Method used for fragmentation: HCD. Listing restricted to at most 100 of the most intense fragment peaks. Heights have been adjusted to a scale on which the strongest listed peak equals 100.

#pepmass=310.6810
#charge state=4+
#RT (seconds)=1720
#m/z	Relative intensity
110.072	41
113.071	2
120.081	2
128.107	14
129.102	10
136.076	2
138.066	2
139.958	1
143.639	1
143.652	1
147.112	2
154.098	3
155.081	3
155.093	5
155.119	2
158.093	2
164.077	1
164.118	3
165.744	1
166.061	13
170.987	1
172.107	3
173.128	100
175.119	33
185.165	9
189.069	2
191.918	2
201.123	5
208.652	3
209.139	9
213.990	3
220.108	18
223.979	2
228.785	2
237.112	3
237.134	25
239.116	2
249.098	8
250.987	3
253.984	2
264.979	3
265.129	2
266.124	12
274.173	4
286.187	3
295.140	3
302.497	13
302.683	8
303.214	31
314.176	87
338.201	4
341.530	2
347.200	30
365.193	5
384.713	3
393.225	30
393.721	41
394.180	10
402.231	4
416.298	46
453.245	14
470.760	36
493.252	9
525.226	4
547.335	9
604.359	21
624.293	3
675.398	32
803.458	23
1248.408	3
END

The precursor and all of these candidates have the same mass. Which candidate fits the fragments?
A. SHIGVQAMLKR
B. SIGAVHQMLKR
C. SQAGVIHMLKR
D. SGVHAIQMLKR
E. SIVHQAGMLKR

SIVHQAGMLKR, listed as E.

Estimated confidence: secure
Fragment assignments: 175.119 = y1; 303.214 = y2; 416.298 = y3; 208.652 = y3++; 547.335 = y4; 274.173 = y4++; 604.359 = y5; 302.683 = y5++; 675.398 = y6; 338.201 = y6++; 803.458 = y7; 402.231 = y7++; 470.760 = y8++; 314.176 = y8+++; 347.200 = y9+++; 201.123 = b2; 158.093 = y1-NH3; 286.187 = y2-NH3; 393.721 = y7-NH3++; 173.128 = a2; 189.069 = int. GM; 209.139 = int. VH-CO; 237.134 = int. VH; 266.124 = int. HQ; 365.193 = int. VHQ; 394.180 = int. HQAG; 110.072 = imm. H